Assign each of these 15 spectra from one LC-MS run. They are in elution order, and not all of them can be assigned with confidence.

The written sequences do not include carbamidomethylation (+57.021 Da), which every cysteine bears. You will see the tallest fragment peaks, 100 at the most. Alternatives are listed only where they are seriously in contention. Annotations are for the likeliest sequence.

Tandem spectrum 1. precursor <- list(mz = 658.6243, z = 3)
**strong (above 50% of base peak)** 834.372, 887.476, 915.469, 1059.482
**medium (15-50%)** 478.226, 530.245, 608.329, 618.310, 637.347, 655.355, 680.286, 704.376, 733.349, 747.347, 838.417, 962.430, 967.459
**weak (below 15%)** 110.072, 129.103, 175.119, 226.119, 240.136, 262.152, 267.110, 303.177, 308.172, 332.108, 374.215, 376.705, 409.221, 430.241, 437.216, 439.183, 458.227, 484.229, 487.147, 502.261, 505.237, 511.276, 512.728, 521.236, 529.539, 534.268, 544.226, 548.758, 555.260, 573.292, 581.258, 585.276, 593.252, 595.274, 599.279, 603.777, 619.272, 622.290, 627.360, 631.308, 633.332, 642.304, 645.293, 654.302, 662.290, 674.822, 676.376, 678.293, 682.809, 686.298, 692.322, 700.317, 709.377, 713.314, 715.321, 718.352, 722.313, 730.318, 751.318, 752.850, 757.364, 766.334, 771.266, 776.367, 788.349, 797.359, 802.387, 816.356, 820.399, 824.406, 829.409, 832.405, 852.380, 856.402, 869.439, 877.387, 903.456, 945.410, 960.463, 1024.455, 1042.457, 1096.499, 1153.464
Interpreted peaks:
* 175.12 = y1
* 303.18 = y3
* 374.22 = y4
* 511.28 = y5
* 608.33 = y6
* 709.38 = y7
* 838.42 = y8
* 967.46 = y9
* 484.23 = y9++
* 1096.50 = y10
* 548.76 = y10++
* 686.30 = y12++
* 820.40 = y8-H2O
* 603.78 = y11-H2O++
* 654.30 = y12-CH4SO++
* 110.07 = imm(H)
Likeliest peptide: GTSDELM(ox)QEEETPHAAGR
Certainty: 0.90
Chemical formula: C78H124N24O34S
Monoisotopic mass: 1972.8432 Da
Precursor error: +4.0 ppm
Bonds covered: 10 of 17
Order not fixed by the main ion series: G1-L6, M7-Q8, A16-G17

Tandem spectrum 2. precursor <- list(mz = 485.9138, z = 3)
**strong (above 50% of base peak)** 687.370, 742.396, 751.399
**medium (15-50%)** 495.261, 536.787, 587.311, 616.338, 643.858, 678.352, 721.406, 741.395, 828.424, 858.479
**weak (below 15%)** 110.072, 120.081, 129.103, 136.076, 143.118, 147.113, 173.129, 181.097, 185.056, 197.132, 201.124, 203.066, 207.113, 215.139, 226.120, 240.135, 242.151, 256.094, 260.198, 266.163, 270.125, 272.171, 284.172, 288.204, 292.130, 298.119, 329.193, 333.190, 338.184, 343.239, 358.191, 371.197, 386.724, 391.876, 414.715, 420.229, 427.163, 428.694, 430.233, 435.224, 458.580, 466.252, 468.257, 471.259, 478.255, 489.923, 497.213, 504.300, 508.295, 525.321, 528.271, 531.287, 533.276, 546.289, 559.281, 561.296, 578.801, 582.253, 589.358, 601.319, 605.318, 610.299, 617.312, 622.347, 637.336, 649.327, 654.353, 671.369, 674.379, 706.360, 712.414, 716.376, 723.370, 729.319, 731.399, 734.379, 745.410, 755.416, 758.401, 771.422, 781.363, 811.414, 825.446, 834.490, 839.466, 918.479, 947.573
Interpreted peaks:
* 147.11 = y1
* 284.17 = y2
* 525.32 = y4
* 654.35 = y5
* 741.40 = y6
* 371.20 = y6++
* 828.42 = y7
* 414.72 = y7++
* 471.26 = y8++
* 338.18 = y9+++
* 129.10 = y1-H2O
* 266.16 = y2-H2O
* 508.30 = y4-NH3
* 637.34 = y5-NH3
* 723.37 = y6-H2O
* 298.12 = b2-NH3
* 427.16 = b3-NH3
* 497.21 = b4-H2O
* 610.30 = b5-H2O
* 110.07 = imm(H)
Likeliest peptide: QWEALSSEQLHK
Certainty: 0.99
Chemical formula: C64H98N18O21
Monoisotopic mass: 1454.7154 Da
Precursor error: +2.9 ppm
Bonds covered: 8 of 11
Order not fixed by the main ion series: Q1-E3, Q9-L10

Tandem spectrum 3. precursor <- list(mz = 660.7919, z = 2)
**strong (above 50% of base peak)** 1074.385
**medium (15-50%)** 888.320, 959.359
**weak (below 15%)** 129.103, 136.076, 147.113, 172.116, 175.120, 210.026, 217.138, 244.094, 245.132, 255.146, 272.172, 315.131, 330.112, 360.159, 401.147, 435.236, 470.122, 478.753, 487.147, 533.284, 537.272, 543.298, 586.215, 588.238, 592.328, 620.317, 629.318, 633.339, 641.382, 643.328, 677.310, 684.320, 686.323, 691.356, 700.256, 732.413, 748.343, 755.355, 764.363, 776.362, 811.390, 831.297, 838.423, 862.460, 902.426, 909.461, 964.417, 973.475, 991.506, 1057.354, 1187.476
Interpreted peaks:
* 175.12 = y1
* 684.32 = y5
* 755.36 = y6
* 902.43 = y7
* 973.48 = y8
* 533.28 = y4-CH4SO
* 620.32 = y5-CH4SO
* 691.36 = y6-CH4SO
* 838.42 = y7-CH4SO
* 909.46 = y8-CH4SO
* 330.11 = b3-H2O
* 401.15 = b4-H2O
Likeliest peptide: EAM(ox)AFASFQM(ox)R
Certainty: 0.90
Chemical formula: C56H85N15O18S2
Monoisotopic mass: 1319.5638 Da
Precursor error: +4.1 ppm
Bonds covered: 5 of 10
Order not fixed by the main ion series: E1-M3, S7-M10

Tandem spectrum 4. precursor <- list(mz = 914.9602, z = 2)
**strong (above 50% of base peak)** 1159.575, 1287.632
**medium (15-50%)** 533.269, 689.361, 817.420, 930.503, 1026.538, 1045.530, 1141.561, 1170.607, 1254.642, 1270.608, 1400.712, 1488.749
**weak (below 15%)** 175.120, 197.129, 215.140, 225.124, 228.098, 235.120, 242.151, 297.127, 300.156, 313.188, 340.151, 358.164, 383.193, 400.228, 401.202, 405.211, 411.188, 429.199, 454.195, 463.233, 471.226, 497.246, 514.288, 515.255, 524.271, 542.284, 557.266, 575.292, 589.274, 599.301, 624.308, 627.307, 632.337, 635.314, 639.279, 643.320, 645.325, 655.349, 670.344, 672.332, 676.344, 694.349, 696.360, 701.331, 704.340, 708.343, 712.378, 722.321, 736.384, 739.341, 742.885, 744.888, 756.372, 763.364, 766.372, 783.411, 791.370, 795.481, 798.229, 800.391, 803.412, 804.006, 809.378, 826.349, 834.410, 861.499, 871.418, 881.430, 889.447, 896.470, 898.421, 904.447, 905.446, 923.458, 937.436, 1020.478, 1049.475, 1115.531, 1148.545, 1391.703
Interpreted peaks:
* 175.12 = y1
* 405.21 = y3
* 533.27 = y4
* 632.34 = y5
* 689.36 = y6
* 817.42 = y7
* 930.50 = y8
* 1045.53 = y9
* 1159.58 = y10
* 1287.63 = y11
* 1400.71 = y12
* 736.38 = y13++
* 358.16 = b3
* 429.20 = b4
* 542.28 = b5
* 670.34 = b6
* 515.26 = y4-H2O
* 672.33 = y6-NH3
* 800.39 = y7-NH3
* 1141.56 = y10-H2O
* 1270.61 = y11-NH3
* 635.31 = y11-H2O++
* 225.12 = b2-H2O
* 340.15 = b3-H2O
* 411.19 = b4-H2O
* 524.27 = b5-H2O
* 766.37 = b7-H2O
* 215.14 = a2
* 401.20 = a4
* 514.29 = a5
* 242.15 = int(LQ)
* 300.16 = int(IDA)
* 313.19 = int(ALQ)
Likeliest peptide: EIDALQNDLQGVQTER
Certainty: 0.99
Chemical formula: C75H125N23O30
Monoisotopic mass: 1827.8963 Da
Precursor error: +5.2 ppm
Bonds covered: 12 of 15
Order not fixed by the main ion series: E1-D3, T14-E15

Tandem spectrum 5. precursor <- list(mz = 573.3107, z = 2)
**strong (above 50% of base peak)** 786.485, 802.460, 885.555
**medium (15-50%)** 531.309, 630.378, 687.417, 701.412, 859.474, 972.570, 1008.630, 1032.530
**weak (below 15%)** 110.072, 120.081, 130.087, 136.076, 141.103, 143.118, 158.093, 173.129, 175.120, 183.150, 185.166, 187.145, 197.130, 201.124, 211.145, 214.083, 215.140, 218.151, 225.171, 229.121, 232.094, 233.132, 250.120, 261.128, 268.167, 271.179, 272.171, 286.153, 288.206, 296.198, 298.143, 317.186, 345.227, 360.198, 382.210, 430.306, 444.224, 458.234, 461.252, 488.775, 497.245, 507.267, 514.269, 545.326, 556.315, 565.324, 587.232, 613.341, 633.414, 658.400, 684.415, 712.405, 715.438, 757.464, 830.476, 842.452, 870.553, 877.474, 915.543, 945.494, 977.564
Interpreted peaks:
* 430.31 = y4
* 545.33 = y5
* 715.44 = y7
* 830.48 = y8
* 945.49 = y9
* 1032.53 = y10
* 201.12 = b2
* 130.09 = y1-NH3
* 298.14 = b3-H2O
* 173.13 = a2
Likeliest peptide: LSDDGLDALVK
Certainty: 0.90
Chemical formula: C49H84N12O19
Monoisotopic mass: 1144.5976 Da
Precursor error: +8.1 ppm
Bonds covered: 6 of 10
Order not fixed by the main ion series: G5-L6, A8-K11
Further peaks fit a co-eluting peptide: M(ox)LVVLLQGTR [z=2] - y1 175.12, b2 261.13, b3 360.20, y4 461.25, y6 687.42, y7 786.49, y8 885.56

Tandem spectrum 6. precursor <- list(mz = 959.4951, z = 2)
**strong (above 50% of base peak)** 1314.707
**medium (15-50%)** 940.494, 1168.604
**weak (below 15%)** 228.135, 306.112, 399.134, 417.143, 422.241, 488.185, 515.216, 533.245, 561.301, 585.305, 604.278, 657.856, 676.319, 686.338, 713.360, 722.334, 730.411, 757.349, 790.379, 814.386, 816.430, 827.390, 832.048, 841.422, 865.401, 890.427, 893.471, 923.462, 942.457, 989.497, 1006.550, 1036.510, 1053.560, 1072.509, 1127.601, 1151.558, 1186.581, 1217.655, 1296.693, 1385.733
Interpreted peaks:
* 730.41 = y6
* 893.47 = y7
* 1006.55 = y8
* 1217.66 = y10
* 1314.71 = y11
* 657.86 = y11++
* 1385.73 = y12
* 228.14 = b2
* 533.25 = b5
* 604.28 = b6
* 1296.69 = y11-H2O
* 306.11 = int(M(ox)SA)
* 422.24 = int(PPNL)
* 585.31 = int(PPNLY)
* 713.36 = int(PPNLYQ)
Likeliest peptide: VQM(ox)SAAPPNLYQQVIDK
Certainty: 0.90
Chemical formula: C84H136N22O27S
Monoisotopic mass: 1916.9666 Da
Precursor error: +4.7 ppm
Bonds covered: 7 of 16
Order not fixed by the main ion series: V1-Q2, M3-A5, P8-N9, Q12-K17

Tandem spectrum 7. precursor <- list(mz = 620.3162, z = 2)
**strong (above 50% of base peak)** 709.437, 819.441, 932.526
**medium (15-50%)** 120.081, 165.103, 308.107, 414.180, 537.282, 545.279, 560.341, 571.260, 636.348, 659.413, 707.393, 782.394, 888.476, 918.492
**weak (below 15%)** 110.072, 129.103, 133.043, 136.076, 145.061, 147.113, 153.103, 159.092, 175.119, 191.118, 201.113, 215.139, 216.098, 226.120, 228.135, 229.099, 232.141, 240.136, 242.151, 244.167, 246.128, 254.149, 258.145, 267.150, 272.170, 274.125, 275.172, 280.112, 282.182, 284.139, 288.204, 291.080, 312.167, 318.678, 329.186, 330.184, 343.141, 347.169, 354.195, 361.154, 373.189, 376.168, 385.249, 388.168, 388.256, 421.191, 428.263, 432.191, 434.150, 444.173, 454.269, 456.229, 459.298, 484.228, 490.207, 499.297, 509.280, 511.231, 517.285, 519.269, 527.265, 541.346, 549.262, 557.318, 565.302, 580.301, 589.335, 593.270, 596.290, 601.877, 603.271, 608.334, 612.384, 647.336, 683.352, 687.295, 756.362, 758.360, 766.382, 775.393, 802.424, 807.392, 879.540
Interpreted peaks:
* 147.11 = y1
* 275.17 = y2
* 388.26 = y3
* 459.30 = y4
* 560.34 = y5
* 659.41 = y6
* 819.44 = y7
* 932.53 = y8
* 308.11 = b2
* 421.19 = b3
* 129.10 = y1-H2O
* 258.15 = y2-NH3
* 280.11 = a2
* 343.14 = int(CVT-H2O)
* 361.15 = int(CVT)
* 373.19 = int(ICV)
* 385.25 = int(VTAI)
* 432.19 = int(CVTA)
* 120.08 = imm(F)
* 133.04 = imm(C(cam))
Likeliest peptide: FCICVTAIQK
Certainty: 0.99
Chemical formula: C54H90N14O15S2
Monoisotopic mass: 1238.6152 Da
Precursor error: +2.2 ppm
Bonds covered: 8 of 9
Order not fixed by the main ion series: F1-C2

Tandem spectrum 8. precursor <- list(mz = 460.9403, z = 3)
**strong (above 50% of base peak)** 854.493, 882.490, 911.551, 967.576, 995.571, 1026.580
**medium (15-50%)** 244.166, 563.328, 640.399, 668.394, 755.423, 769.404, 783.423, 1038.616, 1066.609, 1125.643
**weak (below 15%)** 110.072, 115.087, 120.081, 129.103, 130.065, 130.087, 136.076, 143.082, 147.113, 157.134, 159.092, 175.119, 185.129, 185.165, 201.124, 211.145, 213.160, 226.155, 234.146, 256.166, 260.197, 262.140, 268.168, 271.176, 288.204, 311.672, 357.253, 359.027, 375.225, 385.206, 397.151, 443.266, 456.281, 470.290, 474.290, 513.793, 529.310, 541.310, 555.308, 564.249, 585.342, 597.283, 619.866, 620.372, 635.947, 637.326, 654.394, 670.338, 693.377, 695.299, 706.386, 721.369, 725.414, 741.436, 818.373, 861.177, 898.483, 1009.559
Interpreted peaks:
* 147.11 = y1
* 244.17 = y2
* 357.25 = y3
* 585.34 = y5
* 741.44 = y6
* 911.55 = y8
* 456.28 = y8++
* 1026.58 = y9
* 513.79 = y9++
* 1125.64 = y10
* 563.33 = y10++
* 619.87 = y11++
* 143.08 = b2
* 256.17 = b3
* 129.10 = y1-H2O
* 130.09 = y1-NH3
* 226.16 = y2-H2O
* 1009.56 = y9-NH3
* 115.09 = a2
* 385.21 = int(LVDG)
* 620.37 = y11++ isotope
Likeliest peptide: AALVDGIRPMLPK
Certainty: 0.99
Chemical formula: C62H109N17O16S
Monoisotopic mass: 1379.7959 Da
Precursor error: +2.3 ppm
Bonds covered: 9 of 12
Order not fixed by the main ion series: G6-I7, P9-M10

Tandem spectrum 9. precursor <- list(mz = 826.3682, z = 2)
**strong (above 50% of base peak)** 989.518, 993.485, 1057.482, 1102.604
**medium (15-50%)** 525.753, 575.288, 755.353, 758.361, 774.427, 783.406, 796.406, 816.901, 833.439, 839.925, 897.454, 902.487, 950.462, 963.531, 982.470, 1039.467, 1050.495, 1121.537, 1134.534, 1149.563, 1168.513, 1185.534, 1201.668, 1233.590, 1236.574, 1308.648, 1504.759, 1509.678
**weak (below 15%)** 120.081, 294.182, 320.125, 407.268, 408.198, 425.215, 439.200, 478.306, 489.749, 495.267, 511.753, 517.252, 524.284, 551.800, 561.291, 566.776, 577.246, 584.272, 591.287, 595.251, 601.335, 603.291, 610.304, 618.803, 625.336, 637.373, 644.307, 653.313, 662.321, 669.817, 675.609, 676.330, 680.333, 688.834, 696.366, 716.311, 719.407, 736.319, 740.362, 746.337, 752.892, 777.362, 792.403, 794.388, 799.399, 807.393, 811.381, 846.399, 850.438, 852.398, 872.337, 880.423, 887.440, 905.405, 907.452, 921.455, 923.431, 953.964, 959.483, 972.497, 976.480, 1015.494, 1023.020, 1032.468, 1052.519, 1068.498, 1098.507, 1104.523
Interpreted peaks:
* 294.18 = y2
* 407.27 = y3
* 478.31 = y4
* 625.34 = y5
* 696.37 = y6
* 783.41 = y7
* 897.45 = y8
* 1057.48 = y9
* 1185.53 = y10
* 320.13 = b3
* 595.25 = b5
* 719.41 = y7-CH4SO
* 880.42 = y8-NH3
* 993.49 = y9-CH4SO
* 1039.47 = y9-H2O
* 1121.54 = y10-CH4SO
* 1168.51 = y10-NH3
* 584.27 = y10-H2O++
* 577.25 = b5-H2O
* 120.08 = imm(F)
Likeliest peptide: FGDFQCNSAM(ox)ALFK
Certainty: 0.99
Chemical formula: C73H106N18O22S2
Monoisotopic mass: 1650.7170 Da
Precursor error: +2.9 ppm
Bonds covered: 10 of 13
Order not fixed by the main ion series: F1-D3, F13-K14

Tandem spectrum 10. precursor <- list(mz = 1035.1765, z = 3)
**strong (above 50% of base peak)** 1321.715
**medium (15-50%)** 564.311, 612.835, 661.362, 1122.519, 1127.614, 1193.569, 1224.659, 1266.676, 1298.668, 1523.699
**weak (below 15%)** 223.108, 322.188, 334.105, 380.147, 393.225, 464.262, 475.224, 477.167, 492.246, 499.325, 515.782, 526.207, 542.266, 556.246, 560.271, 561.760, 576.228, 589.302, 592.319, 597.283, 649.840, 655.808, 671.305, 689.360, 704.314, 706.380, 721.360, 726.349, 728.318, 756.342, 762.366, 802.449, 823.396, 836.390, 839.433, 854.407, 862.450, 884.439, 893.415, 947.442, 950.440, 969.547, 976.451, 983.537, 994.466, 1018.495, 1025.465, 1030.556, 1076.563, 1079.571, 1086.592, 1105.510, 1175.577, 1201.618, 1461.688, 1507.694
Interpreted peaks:
* 499.33 = y5
* 1030.56 = y10
* 515.78 = y10++
* 1127.61 = y11
* 564.31 = y11++
* 1224.66 = y12
* 612.84 = y12++
* 1321.72 = y13
* 661.36 = y13++
* 322.19 = b3
* 393.23 = b4
* 464.26 = b5
* 592.32 = b7
* 721.36 = b8
* 836.39 = b9
* 893.42 = b10
* 994.47 = b11
* 1122.52 = b12
* 561.76 = b12++
* 1193.57 = b13
* 597.28 = b13++
* 728.32 = b15++
* 976.45 = b11-H2O
* 1105.51 = b12-NH3
* 334.11 = int(AM(ox)D)
* 477.17 = int(M(ox)DVD)
* 492.25 = int(PPPAE)
* 589.30 = int(PPPPAE)
Likeliest peptide: ALHAAGAEDGTQAM(ox)DVDIPPPPAESFPLAAK
Certainty: 0.99
Chemical formula: C136H211N35O46S
Monoisotopic mass: 3102.4968 Da
Precursor error: +3.5 ppm
Bonds covered: 16 of 30
Order not fixed by the main ion series: A1-H3, G6-A7, M14-D15, V16-I18, P22-F26, P27-K31

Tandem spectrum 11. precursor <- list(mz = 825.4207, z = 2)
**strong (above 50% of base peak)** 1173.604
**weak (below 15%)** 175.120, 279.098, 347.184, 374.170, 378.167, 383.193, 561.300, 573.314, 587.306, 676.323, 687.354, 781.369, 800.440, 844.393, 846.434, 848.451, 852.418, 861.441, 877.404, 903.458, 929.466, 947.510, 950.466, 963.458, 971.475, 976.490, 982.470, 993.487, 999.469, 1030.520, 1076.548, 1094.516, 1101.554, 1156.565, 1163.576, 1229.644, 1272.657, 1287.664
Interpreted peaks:
* 175.12 = y1
* 573.31 = y5
* 687.35 = y6
* 800.44 = y7
* 947.51 = y8
* 1076.55 = y9
* 1173.60 = y10
* 587.31 = y10++
* 279.10 = b2
* 378.17 = b3
* 374.17 = int(PEF)
Likeliest peptide: YDVVPEFLNGQNVR
Certainty: 0.99
Chemical formula: C74H112N20O23
Monoisotopic mass: 1648.8209 Da
Precursor error: +3.6 ppm
Bonds covered: 9 of 13
Order not fixed by the main ion series: Y1-D2, G10-V13

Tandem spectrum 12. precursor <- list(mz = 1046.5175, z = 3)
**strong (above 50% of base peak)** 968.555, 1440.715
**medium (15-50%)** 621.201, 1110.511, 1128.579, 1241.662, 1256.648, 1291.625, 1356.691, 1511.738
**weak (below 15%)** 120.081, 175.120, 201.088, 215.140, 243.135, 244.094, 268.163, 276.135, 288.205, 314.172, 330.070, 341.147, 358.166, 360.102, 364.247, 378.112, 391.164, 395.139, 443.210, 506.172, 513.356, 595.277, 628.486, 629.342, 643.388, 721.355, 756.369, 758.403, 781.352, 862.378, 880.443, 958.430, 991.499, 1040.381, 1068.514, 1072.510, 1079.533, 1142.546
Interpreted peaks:
* 175.12 = y1
* 629.34 = y6
* 1440.72 = y14
* 1511.74 = y15
* 756.37 = y15++
* 1068.51 = y20++
* 1291.63 = y24++
* 243.14 = b2
* 314.17 = b3
* 443.21 = b4
* 1142.55 = y11-NH3
* 215.14 = a2
* 201.09 = int(AE)
* 244.09 = int(NE)
* 391.16 = int(FNE)
* 120.08 = imm(F)
Likeliest peptide: ELAELDALFNEMHIAPSPGSEKEPQAASR
Certainty: 0.90
Chemical formula: C135H213N37O47S
Monoisotopic mass: 3136.5135 Da
Precursor error: +5.5 ppm
Bonds covered: 9 of 28
Order not fixed by the main ion series: E1-L2, D6-F9, N10-I14, P16-E23, P24-S28

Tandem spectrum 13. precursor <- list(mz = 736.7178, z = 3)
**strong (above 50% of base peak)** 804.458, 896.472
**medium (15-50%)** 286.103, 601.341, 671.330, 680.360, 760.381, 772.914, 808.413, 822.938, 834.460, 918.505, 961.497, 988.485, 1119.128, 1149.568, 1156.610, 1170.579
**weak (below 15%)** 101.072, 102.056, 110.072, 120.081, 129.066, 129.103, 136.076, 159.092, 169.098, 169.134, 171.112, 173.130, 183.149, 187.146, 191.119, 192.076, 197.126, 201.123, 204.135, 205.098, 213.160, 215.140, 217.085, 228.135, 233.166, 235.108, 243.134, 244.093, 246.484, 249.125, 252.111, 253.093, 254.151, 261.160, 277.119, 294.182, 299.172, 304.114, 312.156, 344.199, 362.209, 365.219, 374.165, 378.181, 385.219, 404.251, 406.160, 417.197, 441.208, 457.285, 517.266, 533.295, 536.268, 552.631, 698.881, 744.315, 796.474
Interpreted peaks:
* 294.18 = y2
* 365.22 = y3
* 804.46 = y8
* 918.51 = y9
* 1170.58 = y11
* 698.88 = y13++
* 822.94 = y15++
* 896.47 = y16++
* 304.11 = b3
* 417.20 = b4
* 129.10 = y1-H2O
* 286.10 = b3-H2O
* 215.14 = int(EL-CO)
* 233.17 = int(LF-CO)
* 243.13 = int(EL)
* 249.13 = int(FT)
* 252.11 = int(HN)
* 253.09 = int(DH)
* 261.16 = int(LF)
* 344.20 = int(LFT-H2O)
* 362.21 = int(LFT)
* 102.06 = imm(E)
* 110.07 = imm(H)
* 120.08 = imm(F)
Likeliest peptide: SSELFTFLLDHNPSAALAFK
Certainty: 0.90
Chemical formula: C103H154N24O30
Monoisotopic mass: 2207.1263 Da
Precursor error: +2.4 ppm
Bonds covered: 9 of 19
Order not fixed by the main ion series: S1-E3, T6-F7, D10-H11, P13-L17, F19-K20

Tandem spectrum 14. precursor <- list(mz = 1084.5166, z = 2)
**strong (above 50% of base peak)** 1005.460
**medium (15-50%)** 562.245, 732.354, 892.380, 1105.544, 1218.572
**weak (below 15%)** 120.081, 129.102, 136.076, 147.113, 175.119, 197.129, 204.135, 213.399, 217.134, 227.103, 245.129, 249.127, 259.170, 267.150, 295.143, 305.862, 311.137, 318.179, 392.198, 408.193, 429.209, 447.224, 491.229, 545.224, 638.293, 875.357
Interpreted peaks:
* 147.11 = y1
* 204.14 = y2
* 318.18 = y3
* 447.22 = y4
* 562.25 = y5
* 732.35 = y7
* 892.38 = y8
* 1005.46 = y9
* 1218.57 = y11
* 295.14 = b2
* 392.20 = b3
* 129.10 = y1-H2O
* 429.21 = y4-H2O
* 545.22 = y5-NH3
* 875.36 = y8-NH3
* 267.15 = a2
* 217.13 = int(FP-CO)
* 245.13 = int(FP)
* 311.14 = int(FY)
* 408.19 = int(PFY)
* 120.08 = imm(F)
* 136.08 = imm(Y)
Likeliest peptide: FFPFYTFNVLCGIDENGK
Certainty: 0.99
Chemical formula: C103H142N22O28S
Monoisotopic mass: 2167.0085 Da
Precursor error: +4.7 ppm
Bonds covered: 11 of 17
Order not fixed by the main ion series: F4-F7, N8-V9, G12-I13

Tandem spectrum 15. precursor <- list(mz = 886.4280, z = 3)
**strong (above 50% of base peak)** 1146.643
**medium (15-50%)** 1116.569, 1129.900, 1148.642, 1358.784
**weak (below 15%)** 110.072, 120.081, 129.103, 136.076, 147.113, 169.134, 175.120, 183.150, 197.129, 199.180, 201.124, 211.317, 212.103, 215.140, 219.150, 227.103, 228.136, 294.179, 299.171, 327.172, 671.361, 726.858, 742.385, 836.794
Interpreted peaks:
* 147.11 = y1
* 294.18 = y2
* 197.13 = y3++
* 129.10 = b2++
* 120.08 = imm(F)
Likeliest peptide: KKVTNIISFDDEEDEQNSGDVFK
Certainty: 0.60

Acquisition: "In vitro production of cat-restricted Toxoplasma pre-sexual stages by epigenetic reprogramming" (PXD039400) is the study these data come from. Species in the dataset: Homo sapiens and Toxoplasma gondii RH. The digesting enzyme was trypsin. The measurements were made on Q Exactive HF.